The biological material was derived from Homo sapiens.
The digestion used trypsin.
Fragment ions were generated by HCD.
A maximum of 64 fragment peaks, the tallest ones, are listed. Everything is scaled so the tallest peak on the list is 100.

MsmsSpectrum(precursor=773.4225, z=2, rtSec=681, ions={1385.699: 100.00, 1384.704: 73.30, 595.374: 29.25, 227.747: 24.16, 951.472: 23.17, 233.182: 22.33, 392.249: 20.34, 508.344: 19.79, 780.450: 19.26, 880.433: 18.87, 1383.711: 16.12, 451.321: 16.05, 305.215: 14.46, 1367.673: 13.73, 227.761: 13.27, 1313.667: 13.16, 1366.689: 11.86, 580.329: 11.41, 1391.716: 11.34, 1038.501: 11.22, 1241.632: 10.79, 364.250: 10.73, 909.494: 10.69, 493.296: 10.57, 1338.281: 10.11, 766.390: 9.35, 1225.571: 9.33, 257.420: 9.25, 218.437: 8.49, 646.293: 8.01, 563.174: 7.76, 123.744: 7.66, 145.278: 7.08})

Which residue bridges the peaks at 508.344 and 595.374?
Subtraction gives 87.030, which matches the residue mass of serine (S) (87.032).

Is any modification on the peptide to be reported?
Yes, the following: a TMTpro tag on the N-terminus and a TMTpro tag on K10.

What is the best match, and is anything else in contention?
[TMTpro]-STSGENASGK[TMTpro]
Conf.: 0.99

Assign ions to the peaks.
305.215 intact tag | 364.250 a(1) | 392.249 b(1) | 451.321 y(1) | 493.296 b(2) | 508.344 y(2) | 580.329 b(3) | 595.374 y(3) | 766.390 b(5) | 780.450 y(5) | 880.433 b(6) | 909.494 y(6) | 951.472 b(7) | 1038.501 b(8)

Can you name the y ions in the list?
y1, y2, y3, y5 and y6.